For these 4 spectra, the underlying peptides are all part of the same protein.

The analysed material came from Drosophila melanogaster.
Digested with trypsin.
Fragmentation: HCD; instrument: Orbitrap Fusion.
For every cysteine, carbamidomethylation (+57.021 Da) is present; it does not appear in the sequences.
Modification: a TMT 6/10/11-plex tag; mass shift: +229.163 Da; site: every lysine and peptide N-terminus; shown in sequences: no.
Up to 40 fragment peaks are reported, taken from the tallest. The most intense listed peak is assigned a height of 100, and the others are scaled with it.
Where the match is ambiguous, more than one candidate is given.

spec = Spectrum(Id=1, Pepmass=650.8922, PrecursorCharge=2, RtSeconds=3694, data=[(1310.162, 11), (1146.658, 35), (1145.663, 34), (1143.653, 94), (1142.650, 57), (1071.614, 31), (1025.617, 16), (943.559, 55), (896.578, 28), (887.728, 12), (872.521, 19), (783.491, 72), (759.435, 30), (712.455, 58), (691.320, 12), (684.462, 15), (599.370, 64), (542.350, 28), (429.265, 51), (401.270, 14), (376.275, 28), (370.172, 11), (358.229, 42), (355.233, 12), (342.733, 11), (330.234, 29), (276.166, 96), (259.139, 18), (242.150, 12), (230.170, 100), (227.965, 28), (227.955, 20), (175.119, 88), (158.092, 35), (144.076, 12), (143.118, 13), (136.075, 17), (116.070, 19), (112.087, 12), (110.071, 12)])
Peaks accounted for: 175.119 (y1 +R), 276.166 (y2 +T), 759.435 (y7), 872.521 (y8 +L), 943.559 (y9 +A), 358.229 (b1 +Q), 429.265 (b2 +A), 542.350 (b3 +L), 599.370 (b4 +G), 712.455 (b5 +I), 783.491 (b6 +A), 896.578 (b7 +L), 1025.617 (b8 +E), 158.092 (y1-NH3), 259.139 (y2-NH3), 330.234 (a1), 401.270 (a2), 684.462 (a5), 242.150 (int ALG), 355.233 (int ALGI), 112.087 (imm. R-NH3), 230.170 (whole tag)
Peptide: QALGIALETR
Confidence: 99%

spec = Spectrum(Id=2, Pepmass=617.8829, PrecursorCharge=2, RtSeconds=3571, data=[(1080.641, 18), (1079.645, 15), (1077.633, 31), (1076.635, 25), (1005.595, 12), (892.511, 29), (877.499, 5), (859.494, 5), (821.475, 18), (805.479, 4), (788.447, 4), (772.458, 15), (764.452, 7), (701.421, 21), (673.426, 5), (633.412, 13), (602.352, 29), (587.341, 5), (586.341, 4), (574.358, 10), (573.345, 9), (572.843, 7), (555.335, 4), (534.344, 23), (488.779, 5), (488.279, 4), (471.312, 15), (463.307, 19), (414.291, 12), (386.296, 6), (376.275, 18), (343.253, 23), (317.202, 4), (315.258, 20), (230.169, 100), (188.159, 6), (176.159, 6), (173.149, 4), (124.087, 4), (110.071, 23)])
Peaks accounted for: 376.275 (y1 +K), 463.307 (y2 +S), 534.344 (y3 +A), 633.412 (y4 +V), 764.452 (y5 +M), 821.475 (y6 +G), 892.511 (y7 +A), 343.253 (b1 +L), 414.291 (b2 +A), 471.312 (b3 +G), 602.352 (b4 +M), 701.421 (b5 +V), 772.458 (b6 +A), 859.494 (b7 +S), 315.258 (a1), 386.296 (a2), 574.358 (a4), 673.426 (a5), 230.169 (whole tag)
Peptide: LAGMVASK
Confidence: 99%

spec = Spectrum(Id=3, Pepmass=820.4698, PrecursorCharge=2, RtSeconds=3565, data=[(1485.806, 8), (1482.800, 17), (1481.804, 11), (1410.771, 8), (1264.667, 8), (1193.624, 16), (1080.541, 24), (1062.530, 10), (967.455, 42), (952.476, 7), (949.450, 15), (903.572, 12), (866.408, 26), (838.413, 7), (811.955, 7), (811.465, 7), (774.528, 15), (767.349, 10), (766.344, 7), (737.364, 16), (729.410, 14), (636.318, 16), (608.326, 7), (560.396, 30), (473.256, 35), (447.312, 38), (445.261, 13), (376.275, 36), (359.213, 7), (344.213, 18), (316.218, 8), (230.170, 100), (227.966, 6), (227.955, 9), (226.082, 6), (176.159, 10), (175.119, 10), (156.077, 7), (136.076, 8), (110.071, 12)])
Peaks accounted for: 376.275 (y1 +K), 447.312 (y2 +A), 560.396 (y3 +I), 774.528 (y5 +TI), 903.572 (y6 +E), 344.213 (b1 +N), 473.256 (b2 +E), 636.318 (b3 +Y), 737.364 (b4 +T), 866.408 (b5 +E), 967.455 (b6 +T), 1080.541 (b7 +I), 1193.624 (b8 +I), 1264.667 (b9 +A), 949.450 (b6-H2O), 1062.530 (b7-H2O), 316.218 (a1), 445.261 (a2), 608.326 (a3), 838.413 (a5), 811.465 (prec-H2O++), 811.955 (prec-NH3++), 136.076 (imm. Y), 230.170 (whole tag)
Peptide: NEYTETIIAK
Confidence: 99%

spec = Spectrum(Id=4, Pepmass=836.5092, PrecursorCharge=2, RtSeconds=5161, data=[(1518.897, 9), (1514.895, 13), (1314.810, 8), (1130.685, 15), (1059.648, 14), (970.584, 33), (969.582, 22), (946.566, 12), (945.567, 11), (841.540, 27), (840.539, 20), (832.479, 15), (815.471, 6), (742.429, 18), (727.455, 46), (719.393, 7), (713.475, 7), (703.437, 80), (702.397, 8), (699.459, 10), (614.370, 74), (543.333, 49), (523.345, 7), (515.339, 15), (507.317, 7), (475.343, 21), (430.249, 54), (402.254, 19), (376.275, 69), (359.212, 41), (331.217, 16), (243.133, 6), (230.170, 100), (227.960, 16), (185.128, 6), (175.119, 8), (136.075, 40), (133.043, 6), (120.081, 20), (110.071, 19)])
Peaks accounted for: 376.275 (y1 +K), 475.343 (y2 +V), 703.437 (y4 +PM), 832.479 (y5 +E), 945.567 (y6 +L), 359.212 (b1 +E), 430.249 (b2 +A), 543.333 (b3 +I), 614.370 (b4 +A), 727.455 (b5 +L), 840.539 (b6 +L), 969.582 (b7 +E), 331.217 (a1), 402.254 (a2), 515.339 (a3), 699.459 (a5), 185.128 (int AI), 243.133 (int LE), 230.170 (whole tag), 946.566 (y6 13C)
Peptide: EAIALLEPMVK
Confidence: 99%

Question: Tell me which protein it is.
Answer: 26S proteasome non-ATPase regulatory subunit 1 (Rpn2, Q9V3P6).

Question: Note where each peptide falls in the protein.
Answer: LAGMVASK (60-67), NEYTETIIAK (95-104), QALGIALETR (149-158), EAIALLEPMVK (682-692).

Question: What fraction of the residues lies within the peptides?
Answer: Sequence coverage is 4% (39 of 1020 residues).